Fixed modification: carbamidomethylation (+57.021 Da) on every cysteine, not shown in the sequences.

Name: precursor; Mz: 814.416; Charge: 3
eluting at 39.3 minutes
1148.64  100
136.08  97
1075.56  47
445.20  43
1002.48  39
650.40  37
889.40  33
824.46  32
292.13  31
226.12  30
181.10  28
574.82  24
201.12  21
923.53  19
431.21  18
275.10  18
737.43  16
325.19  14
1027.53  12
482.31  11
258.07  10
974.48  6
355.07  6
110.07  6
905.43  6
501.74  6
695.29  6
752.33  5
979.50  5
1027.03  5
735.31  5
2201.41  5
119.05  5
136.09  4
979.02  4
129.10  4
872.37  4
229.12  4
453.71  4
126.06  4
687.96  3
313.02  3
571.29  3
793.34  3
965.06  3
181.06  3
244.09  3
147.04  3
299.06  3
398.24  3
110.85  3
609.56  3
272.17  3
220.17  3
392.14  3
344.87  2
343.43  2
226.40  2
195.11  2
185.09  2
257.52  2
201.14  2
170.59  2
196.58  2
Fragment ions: y11 1148.64, imm. Y 136.08, y20++ 1075.56, y6 650.40, y8 824.46, b2 292.13, int(QP) 226.12, y11++ 574.82, y9 923.53, b2-NH3 275.10, y7 737.43, int(PQV) 325.19, y19++ M+1 1027.53, y4 482.31, imm. H 110.07, int(PSMQNH) 695.29, y19++ 1027.03, y2 272.17, int(PP) 195.11, int(PS) 185.09
Ranking:
- YQPPPSMQNHIPQVSSPAPLPR	high
Modified residues: none
Elemental formula: C109H169N31O31S
Backbone bonds with an ion: 9 of 21
Protein match: AT-rich interactive domain-containing protein 1A (ARID1A, O14497)
Residues: 1572-1593
Observed mass: 2440.226 Da

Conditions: The sample is from Homo sapiens. Note that fragmentation was by HCD.